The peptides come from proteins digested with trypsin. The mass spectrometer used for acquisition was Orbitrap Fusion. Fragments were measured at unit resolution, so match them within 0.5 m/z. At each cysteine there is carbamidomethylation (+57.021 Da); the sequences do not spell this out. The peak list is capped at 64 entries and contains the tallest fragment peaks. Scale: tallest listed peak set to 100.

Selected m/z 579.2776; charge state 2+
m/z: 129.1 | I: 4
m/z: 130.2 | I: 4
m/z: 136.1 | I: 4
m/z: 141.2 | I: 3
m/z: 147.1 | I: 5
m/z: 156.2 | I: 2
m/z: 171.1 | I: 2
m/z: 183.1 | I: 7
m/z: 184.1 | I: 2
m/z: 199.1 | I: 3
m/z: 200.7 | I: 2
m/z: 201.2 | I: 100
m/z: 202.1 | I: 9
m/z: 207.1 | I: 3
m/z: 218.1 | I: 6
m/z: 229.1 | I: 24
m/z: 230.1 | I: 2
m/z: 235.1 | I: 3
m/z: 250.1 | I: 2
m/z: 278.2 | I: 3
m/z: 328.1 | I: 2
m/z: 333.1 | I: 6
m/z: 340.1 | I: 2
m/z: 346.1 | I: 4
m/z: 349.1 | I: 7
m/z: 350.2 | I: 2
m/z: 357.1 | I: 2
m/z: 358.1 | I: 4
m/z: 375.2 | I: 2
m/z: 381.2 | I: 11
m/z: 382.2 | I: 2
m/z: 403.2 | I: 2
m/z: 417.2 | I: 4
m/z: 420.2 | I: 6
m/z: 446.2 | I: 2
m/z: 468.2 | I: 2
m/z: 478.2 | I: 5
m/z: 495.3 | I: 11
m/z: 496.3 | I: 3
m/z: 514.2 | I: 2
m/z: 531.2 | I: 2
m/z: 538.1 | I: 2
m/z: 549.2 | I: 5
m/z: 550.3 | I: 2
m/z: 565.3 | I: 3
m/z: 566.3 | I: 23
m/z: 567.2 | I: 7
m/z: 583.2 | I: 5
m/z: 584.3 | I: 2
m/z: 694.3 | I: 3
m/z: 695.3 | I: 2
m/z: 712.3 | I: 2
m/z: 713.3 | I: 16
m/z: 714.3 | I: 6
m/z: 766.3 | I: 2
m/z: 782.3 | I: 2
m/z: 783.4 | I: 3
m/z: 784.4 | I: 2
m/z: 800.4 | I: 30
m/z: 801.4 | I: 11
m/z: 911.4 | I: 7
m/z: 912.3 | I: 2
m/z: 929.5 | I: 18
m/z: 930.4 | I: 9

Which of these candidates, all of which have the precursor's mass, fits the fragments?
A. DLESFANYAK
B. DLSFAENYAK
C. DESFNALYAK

Selected: A, DLESFANYAK. For the b and y ions, the match counts are 11 for A, 7 for B and 5 for C.

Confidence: 0.99
Peak annotations:
| m/z | ion |
|---|---|
| 147.1 | y_1 |
| 218.1 | y_2 |
| 381.2 | y_3 |
| 495.3 | y_4 |
| 566.3 | y_5 |
| 713.3 | y_6 |
| 357.1 | y_6++ |
| 800.4 | y_7 |
| 929.5 | y_8 |
| 229.1 | b_2 |
| 358.1 | b_3 |
| 129.1 | y_1-H2O |
| 478.2 | y_4-NH3 |
| 549.2 | y_5-NH3 |
| 782.3 | y_7-H2O |
| 783.4 | y_7-NH3 |
| 911.4 | y_8-H2O |
| 340.1 | b_3-H2O |
| 201.2 | a_2 |
| 417.2 | a_4 |
| 136.1 | immonium Y |
| 382.2 | y_3 isotope |
| 496.3 | y_4 isotope |
| 550.3 | y_5-NH3 isotope |
| 567.2 | y_5 isotope |
| 714.3 | y_6 isotope |
| 801.4 | y_7 isotope |
| 912.3 | y_8-H2O isotope |
| 930.4 | y_8 isotope |